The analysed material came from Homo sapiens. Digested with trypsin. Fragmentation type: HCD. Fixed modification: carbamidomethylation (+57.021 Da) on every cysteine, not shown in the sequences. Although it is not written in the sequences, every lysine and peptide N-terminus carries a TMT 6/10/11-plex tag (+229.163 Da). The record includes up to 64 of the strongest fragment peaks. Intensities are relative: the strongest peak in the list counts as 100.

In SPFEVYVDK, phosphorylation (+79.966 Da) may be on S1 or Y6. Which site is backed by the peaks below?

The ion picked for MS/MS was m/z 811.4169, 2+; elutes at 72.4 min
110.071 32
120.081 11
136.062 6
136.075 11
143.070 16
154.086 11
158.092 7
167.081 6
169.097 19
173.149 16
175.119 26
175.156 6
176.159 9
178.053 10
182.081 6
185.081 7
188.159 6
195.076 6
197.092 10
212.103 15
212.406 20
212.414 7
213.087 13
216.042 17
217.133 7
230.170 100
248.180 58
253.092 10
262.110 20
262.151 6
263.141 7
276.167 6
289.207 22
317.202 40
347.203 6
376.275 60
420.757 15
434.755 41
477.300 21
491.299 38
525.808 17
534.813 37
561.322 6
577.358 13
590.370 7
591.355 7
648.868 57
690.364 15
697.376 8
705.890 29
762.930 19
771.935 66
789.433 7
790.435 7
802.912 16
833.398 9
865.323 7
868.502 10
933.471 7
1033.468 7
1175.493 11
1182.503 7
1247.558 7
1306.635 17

It sits on Y6: SPFEVY(ph)VDK. Putting the modification on Y6 matches b1 at 317.202, b4 at 690.364 and y4 at 833.398; putting it on S1 does not.

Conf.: 99%
What each peak is:
* 230.170 = whole tag
* 376.275 = y1
* 317.202 = b1
* 491.299 = y2
* 289.207 = a1
* 216.042 = Y(ph) immonium
* 690.364 = b4
* 120.081 = F immonium
* 136.075 = Y immonium
* 833.398 = y4
* 590.370 = y3
* 789.433 = b5
* 561.322 = b3